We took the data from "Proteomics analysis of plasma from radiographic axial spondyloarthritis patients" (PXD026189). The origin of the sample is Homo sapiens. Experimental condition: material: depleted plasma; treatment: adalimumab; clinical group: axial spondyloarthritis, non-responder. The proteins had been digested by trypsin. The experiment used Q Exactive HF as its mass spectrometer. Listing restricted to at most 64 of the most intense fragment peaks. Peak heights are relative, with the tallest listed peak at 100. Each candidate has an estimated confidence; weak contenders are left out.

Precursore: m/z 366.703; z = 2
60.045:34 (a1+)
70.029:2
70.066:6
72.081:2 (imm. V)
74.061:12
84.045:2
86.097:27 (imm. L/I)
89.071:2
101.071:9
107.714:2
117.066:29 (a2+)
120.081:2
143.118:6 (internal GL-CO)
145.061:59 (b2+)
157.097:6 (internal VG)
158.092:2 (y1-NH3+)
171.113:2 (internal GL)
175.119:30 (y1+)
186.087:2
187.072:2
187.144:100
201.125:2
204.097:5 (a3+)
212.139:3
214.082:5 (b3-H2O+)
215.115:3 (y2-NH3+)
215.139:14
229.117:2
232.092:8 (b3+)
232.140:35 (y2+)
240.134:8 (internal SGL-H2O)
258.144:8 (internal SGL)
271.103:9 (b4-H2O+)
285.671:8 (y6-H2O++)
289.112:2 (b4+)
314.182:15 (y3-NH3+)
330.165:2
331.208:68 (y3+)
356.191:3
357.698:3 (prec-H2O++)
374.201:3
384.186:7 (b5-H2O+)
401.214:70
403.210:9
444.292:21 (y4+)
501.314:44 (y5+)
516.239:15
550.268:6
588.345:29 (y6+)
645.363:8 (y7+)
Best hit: SGSGLVGR (confidence 99%)
PTMs: none
Chemical formula: C29H53N11O11
Calculated monoisotopic mass: 731.3926 Da
Intensity explained: 64%
Bond coverage: 7 of 7
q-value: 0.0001
Protein match: Clusterin (CLU, P10909)
Protein positions: 131-138
Protein's organism: Homo sapiens
Measured neutral mass: 731.391 Da
Stretches of unproven order: none